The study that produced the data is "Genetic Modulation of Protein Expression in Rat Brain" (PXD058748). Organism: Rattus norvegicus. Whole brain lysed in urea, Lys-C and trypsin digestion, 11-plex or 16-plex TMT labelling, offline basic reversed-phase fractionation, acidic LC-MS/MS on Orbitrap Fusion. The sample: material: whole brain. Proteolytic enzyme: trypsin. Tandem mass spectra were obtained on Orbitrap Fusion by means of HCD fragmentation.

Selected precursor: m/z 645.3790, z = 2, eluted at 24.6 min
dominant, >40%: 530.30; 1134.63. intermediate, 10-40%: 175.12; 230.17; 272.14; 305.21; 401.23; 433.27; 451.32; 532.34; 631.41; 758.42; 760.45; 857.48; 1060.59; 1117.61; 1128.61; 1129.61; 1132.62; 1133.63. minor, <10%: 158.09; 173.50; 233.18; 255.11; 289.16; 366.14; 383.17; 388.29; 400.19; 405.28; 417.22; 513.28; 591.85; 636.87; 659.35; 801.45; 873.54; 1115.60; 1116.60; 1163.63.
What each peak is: [(158.09, "y1-NH3"), (175.12, "y1"), (272.14, "y2-NH3"), (289.16, "y2"), (305.21, "intact tag"), (400.19, "y3-NH3"), (405.28, "a1"), (417.22, "y3"), (433.27, "b1"), (513.28, "y4-NH3"), (530.30, "y4"), (532.34, "b2"), (631.41, "b3"), (636.87, "precursor-NH3 2+"), (659.35, "y5"), (758.42, "y6"), (760.45, "b4"), (857.48, "y7"), (873.54, "b5")]
Suggested sequence: [+304.2071]-QVVELQNR (prob. 0.99)
Formula: C49[13C]7H97N15[15N]2O17 | Intensity explained: 45% | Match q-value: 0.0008 | Order not fixed by the main ion series: none